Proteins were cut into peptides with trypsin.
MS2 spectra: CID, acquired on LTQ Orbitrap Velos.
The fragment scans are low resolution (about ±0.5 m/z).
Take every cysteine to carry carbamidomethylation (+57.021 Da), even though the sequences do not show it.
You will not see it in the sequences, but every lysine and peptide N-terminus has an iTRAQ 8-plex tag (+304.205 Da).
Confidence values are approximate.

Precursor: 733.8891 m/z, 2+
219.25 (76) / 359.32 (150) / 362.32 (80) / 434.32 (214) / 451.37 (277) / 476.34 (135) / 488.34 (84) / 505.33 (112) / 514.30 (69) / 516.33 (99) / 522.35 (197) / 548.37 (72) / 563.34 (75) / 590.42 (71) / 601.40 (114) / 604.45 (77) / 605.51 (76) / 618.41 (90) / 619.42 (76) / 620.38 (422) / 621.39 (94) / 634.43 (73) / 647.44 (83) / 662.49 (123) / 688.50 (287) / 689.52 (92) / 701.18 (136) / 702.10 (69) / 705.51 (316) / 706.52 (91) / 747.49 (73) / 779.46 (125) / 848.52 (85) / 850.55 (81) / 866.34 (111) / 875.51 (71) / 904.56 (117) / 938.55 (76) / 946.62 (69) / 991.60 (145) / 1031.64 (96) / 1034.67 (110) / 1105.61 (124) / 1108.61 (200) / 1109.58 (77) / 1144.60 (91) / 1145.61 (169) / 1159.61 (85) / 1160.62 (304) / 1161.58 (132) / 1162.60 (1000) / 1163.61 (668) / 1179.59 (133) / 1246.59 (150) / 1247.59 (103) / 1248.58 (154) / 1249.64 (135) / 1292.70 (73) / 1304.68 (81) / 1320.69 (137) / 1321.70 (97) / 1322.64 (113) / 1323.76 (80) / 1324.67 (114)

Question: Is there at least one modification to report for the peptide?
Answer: No.

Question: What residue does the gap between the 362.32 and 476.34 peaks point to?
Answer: Delta = 114.02; match: asparagine (N) (residue mass 114.04).

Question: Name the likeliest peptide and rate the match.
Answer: GNSSESIEAIR [99%]

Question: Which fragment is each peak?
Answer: 359.32: y3; 362.32: b1; 476.34: b2; 488.34: y4; 563.34: b3; 601.40: y5; 688.50: y6; 689.52: y6 13C; 779.46: b5; 848.52: b6-H2O; 866.34: b6; 904.56: y8; 991.60: y9; 1105.61: y10; 1108.61: b8; 1109.58: b8 13C; 1162.60: b9-NH3; 1163.61: b9-NH3 13C; 1179.59: b9; 1292.70: b10

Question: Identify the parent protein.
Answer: Dynamin-like GTPase OPA1, mitochondrial (Opa1, Q2TA68, Rattus norvegicus), residues 506 to 516.

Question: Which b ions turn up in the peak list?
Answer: b1, b2, b3, b5, b6, b8, b9 and b10.

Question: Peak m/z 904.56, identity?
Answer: Identity of m/z 904.56: y8 - the last 8 residues (SESIEAIR), charge 1+.